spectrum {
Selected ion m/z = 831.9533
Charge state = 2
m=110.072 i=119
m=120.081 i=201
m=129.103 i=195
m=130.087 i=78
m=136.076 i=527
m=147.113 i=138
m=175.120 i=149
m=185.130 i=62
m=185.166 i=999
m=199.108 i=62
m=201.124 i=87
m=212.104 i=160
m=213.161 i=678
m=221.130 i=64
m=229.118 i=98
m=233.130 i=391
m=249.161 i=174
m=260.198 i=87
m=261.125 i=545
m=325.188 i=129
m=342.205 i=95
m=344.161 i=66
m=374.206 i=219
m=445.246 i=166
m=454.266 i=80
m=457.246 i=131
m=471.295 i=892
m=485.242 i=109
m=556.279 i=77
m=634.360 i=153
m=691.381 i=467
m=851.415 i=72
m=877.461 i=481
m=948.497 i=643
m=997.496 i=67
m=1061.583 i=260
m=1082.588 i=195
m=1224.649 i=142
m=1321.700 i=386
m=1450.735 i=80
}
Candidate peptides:
  IVEPYIAWGYPNLK (confidence 0.99)
Chemical formula: C82H119N17O20
Error: +6.2 ppm
Explained intensity: 82%
Cleavages seen: 11 of 13
From protein: Large ribosomal subunit protein uL30 (RPL7, P18124)
Residues: 135-148
Neutral mass: 1661.892 Da
Stretches of unproven order: I1-V2, P11-N12
Identified fragments:
  129.103 y1-H2O+
  130.087 y1-NH3+
  136.076 immonium Y
  147.113 y1+
  185.130 int(IA)
  185.166 a2+
  201.124 int(VE-CO)
  212.104 int(PN)
  213.161 b2+
  229.118 int(VE)
  233.130 int(PY-CO)
  260.198 y2+
  261.125 int(PY)
  325.188 int(PNL)
  342.205 b3+
  445.246 int(PYIA)
  454.266 y4-NH3+
  471.295 y4+
  634.360 y5+
  691.381 y6+
  877.461 y7+
  948.497 y8+
  1061.583 y9+
  1224.649 y10+
  1321.700 y11+
  1450.735 y12+

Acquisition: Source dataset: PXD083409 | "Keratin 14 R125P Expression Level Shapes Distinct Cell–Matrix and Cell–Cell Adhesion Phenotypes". This one is from Homo sapiens. Recorded for this sample: material: integrin adhesion complexes from keratinocytes; time: 72 h culture; extract: DTBP-crosslinked integrin adhesion complex isolation, in-gel trypsin digestion. Protease for the digest: trypsin. Run on Q Exactive HF.